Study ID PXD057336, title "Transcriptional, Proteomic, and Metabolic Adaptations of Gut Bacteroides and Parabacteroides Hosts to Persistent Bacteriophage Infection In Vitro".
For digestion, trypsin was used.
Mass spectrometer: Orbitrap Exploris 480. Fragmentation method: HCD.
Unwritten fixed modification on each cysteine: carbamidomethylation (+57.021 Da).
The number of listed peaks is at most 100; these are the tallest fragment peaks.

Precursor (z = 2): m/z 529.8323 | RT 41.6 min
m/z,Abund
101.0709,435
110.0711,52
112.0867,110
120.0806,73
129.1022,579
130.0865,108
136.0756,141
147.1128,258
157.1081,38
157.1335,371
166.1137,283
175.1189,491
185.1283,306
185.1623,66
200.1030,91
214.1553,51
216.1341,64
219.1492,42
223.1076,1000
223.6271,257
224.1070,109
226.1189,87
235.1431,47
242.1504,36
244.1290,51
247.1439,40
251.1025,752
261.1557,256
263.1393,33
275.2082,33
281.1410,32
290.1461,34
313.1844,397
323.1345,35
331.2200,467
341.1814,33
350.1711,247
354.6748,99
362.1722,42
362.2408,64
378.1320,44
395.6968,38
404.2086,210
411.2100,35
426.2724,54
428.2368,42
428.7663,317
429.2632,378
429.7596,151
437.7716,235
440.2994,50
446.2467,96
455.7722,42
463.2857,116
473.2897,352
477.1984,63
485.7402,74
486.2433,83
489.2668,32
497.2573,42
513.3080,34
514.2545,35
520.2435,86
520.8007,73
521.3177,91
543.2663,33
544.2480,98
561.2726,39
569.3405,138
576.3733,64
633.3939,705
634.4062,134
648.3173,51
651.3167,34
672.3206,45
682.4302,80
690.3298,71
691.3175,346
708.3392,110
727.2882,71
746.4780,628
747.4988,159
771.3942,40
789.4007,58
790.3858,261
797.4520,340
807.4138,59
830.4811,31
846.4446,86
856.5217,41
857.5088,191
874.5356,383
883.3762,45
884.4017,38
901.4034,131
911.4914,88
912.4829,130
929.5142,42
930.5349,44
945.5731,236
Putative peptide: LAQLGLTSKK
Probability correct: 99%
Mods: none; Theoretical neutral mass: 1057.6495 Da; Matched intensity: 41%; Cleavages seen: 9 of 9; Neutral mass: 1057.650 Da; Order not fixed by the main ion series: none
Peaks accounted for: 101.0709 is imm. Q | 129.1022 is y1-H2O | 130.0865 is y1-NH3 | 147.1128 is y1 | 157.1335 is a2 | 185.1283 is b2 | 275.2082 is y2 | 313.1844 is b3 | 362.2408 is y3 | 426.2724 is b4 | 428.7663 is y8-H2O++ | 429.2632 is y8-NH3++ | 437.7716 is y8++ | 463.2857 is y4 | 473.2897 is y9++ | 521.3177 is parent-NH3++ | 576.3733 is y5 | 633.3939 is y6 | 746.4780 is y7 | 856.5217 is y8-H2O | 857.5088 is y8-NH3 | 874.5356 is y8 | 945.5731 is y9
Another precursor seems to contribute: RAIVELDNK, charge 2, m/z 529.30; its peaks: 261.1557 is y2 | 440.2994 is b4 | 489.2668 is y4 | 569.3405 is b5 | 797.4520 is b7 | 911.4914 is b8